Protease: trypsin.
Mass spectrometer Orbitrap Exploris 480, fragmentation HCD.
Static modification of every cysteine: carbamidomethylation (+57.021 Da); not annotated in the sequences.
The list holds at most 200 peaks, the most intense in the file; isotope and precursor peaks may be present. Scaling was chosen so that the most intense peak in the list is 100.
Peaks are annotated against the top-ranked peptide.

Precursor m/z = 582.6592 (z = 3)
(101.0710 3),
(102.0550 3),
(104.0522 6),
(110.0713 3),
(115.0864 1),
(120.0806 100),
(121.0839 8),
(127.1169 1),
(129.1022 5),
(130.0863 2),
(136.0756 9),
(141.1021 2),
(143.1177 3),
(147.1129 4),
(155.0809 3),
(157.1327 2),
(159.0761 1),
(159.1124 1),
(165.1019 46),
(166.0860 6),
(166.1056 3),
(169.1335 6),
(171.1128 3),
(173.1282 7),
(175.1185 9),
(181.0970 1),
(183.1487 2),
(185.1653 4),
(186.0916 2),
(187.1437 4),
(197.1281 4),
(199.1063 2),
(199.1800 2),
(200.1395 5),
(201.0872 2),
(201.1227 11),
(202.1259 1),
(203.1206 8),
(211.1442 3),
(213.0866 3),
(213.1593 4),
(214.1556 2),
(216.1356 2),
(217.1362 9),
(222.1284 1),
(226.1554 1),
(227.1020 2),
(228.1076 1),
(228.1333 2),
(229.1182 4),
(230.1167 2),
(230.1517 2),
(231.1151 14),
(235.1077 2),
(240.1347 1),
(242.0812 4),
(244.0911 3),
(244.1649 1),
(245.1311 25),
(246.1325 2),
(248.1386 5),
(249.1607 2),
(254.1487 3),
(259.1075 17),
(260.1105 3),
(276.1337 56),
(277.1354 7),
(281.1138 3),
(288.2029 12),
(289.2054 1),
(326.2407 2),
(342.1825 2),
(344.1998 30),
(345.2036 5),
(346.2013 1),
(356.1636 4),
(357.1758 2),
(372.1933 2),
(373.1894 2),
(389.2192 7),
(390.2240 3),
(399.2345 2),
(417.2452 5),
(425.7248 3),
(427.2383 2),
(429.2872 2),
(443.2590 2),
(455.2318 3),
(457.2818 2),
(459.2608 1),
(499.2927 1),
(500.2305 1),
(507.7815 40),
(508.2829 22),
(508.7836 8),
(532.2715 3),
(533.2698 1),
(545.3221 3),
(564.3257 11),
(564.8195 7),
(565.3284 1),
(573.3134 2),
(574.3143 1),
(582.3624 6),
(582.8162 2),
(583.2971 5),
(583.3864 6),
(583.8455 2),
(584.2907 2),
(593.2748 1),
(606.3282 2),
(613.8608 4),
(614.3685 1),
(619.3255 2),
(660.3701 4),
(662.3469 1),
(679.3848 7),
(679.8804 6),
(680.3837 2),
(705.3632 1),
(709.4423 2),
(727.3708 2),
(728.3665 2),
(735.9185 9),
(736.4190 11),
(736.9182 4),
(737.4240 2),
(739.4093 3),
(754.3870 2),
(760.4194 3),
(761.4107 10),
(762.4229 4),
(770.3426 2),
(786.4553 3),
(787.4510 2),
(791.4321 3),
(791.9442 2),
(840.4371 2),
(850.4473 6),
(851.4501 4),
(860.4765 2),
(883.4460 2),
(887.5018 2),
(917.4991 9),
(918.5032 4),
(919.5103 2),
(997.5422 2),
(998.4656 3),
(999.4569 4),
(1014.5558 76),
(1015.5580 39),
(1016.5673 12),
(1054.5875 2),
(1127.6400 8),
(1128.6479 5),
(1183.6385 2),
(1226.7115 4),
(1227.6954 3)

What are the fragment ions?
{"101.0710": "Q immonium", "102.0550": "E immonium", "104.0522": "M immonium", "120.0806": "F immonium", "121.0839": "F immonium isotope", "155.0809": "int(PG)", "173.1282": "int(VT-28)", "175.1185": "y1", "183.1487": "int(LP-28)", "185.1653": "int(VL-28)", "201.1227": "int(VT)", "202.1259": "int(VT) isotope", "203.1206": "int(MV-28)", "211.1442": "int(LP)", "213.1593": "int(VL)", "217.1362": "int(LM-28)", "230.1517": "int(TK)", "231.1151": "int(MV)", "245.1311": "int(LM)", "246.1325": "int(LM) isotope", "248.1386": "a2", "254.1487": "int(PGV)", "259.1075": "b2-17", "260.1105": "b2-17 isotope", "276.1337": "b2", "277.1354": "b2 isotope", "288.2029": "y2", "289.2054": "y2 isotope", "344.1998": "int(LMV)", "345.2036": "int(LMV) isotope", "372.1933": "b3-17", "373.1894": "int(QLM)", "389.2192": "b3", "390.2240": "b3 isotope", "399.2345": "y3-18", "417.2452": "y3", "457.2818": "int(LMVL)", "459.2608": "y8(2+)", "507.7815": "y9(2+)", "508.2829": "y9(2+) isotope", "508.7836": "y9(2+) 2nd isotope", "532.2715": "y4", "533.2698": "y4 isotope", "564.3257": "y10(2+)", "613.8608": "y11(2+)", "619.3255": "b5", "660.3701": "y5", "679.3848": "y12(2+)", "679.8804": "y12(2+) isotope", "680.3837": "y12(2+) 2nd isotope", "735.9185": "y13(2+)", "736.4190": "y13(2+) isotope", "736.9182": "y13(2+) 2nd isotope", "737.4240": "y13(2+) 3rd isotope", "761.4107": "y6", "791.4321": "y14-17(2+)", "860.4765": "y7", "917.4991": "y8", "918.5032": "y8 isotope", "919.5103": "y8 2nd isotope", "997.5422": "y9-17", "1014.5558": "y9", "1015.5580": "y9 isotope", "1016.5673": "y9 2nd isotope", "1127.6400": "y10", "1128.6479": "y10 isotope", "1226.7115": "y11"}

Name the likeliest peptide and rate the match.
1) FQLMVLPGVTKDEIR (0.99)

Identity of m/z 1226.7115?
Peak m/z 1226.7115 -> y11: the last 11 residues (VLPGVTKDEIR), charge 1+.

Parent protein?
prephenate dehydratase (RL0139, Q1MN24, Rhizobium johnstonii), residues 88 to 102; number of other genes with the same peptide: 7.

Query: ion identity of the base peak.
It is F immonium at m/z 120.0806: the immonium ion of phenylalanine.

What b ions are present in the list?
b2, b3 and b5.